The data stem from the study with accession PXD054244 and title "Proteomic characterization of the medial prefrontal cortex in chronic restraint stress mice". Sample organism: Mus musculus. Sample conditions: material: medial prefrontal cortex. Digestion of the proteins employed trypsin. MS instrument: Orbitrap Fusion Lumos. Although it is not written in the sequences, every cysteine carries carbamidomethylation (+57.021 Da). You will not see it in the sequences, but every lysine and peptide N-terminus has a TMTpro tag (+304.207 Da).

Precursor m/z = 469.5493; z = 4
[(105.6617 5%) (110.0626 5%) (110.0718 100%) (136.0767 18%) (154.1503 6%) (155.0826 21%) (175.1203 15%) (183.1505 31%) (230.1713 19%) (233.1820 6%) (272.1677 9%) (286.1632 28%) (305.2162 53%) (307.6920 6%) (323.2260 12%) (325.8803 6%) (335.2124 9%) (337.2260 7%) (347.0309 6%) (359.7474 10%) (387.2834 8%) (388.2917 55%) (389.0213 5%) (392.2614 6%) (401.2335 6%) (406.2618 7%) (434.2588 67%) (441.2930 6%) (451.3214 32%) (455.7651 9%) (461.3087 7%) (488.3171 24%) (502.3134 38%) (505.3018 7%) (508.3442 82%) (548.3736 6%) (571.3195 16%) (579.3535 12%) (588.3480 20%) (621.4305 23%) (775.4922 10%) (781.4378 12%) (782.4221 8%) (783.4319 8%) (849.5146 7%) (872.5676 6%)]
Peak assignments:
H immonium 110.0718
PG internal 155.0826
b2^2 286.1632
intact tag 305.2162
b3^3 335.2124
y4^2 359.7474
a1 406.2618
b1 434.2588
y1 451.3214
b3^2 502.3134
y2 508.3442
b2 571.3195
b5^2 579.3535
y3 621.4305
y6 872.5676
Sequences that fit:
- EHKPGPIGK: confident, 99%
Precursor mass error: +6.5 ppm | Matched intensity: 59% | Protein's organism: Mus musculus | Precursor neutral mass: 1874.168 Da | Order not shown by the fragments: P4-G5